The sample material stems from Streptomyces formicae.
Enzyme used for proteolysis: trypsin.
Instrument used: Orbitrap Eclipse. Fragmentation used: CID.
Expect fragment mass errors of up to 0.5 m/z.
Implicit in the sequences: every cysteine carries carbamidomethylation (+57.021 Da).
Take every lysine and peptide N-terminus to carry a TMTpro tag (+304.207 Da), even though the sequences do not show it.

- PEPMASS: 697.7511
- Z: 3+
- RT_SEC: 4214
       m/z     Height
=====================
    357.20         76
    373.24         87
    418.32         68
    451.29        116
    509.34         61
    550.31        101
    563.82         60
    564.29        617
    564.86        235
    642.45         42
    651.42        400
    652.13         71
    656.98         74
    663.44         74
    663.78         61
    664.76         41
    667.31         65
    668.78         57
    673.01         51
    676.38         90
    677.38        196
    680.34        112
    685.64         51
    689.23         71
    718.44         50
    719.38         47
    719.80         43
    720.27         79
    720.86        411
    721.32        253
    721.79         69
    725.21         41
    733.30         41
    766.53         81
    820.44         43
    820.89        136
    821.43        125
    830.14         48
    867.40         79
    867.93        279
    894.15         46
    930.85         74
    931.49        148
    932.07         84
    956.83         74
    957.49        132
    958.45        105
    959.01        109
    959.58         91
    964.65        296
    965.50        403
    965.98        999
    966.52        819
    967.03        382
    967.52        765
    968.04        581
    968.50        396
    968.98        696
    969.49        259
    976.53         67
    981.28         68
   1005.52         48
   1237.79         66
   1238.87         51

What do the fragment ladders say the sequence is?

The precursor's neutral mass is 2090.231 Da, given m/z 697.7511 and charge 3+.

y ladder, starting at 19.018 for water plus a proton, read from the C-terminus:
y1 451.29: +432.27 = K(+304.21)
y2 550.31: +99.02 = V
y3 651.42: +101.11 = T
y4 766.53: +115.11 = D
y5 867.40: +100.87 = T
y6 964.65: +97.25 = P
What is left from the last y ion to MH+: 1126.59 = an unread stretch

These singly charged ions give only part of the sequence: (1126.59 Da)PTDTVK.

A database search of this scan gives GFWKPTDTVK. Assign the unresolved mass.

1126.59 Da is (tmtpro)-GFWK(tmtpro), whose residues add up to 1126.678.
The whole peptide comes to 2090.235 Da, against 2090.231 measured.

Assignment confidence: very strong, 99%
Identified fragments: 564.29 b4 2+ | 720.86 b7 2+ | 651.42 y3 | 964.65 y6 | 677.38 b3-H2O | 820.89 b9 2+ | 451.29 y1 | 550.31 y2 | 766.53 y4 | 867.40 y5 | 663.44 b6 2+ | 509.34 b2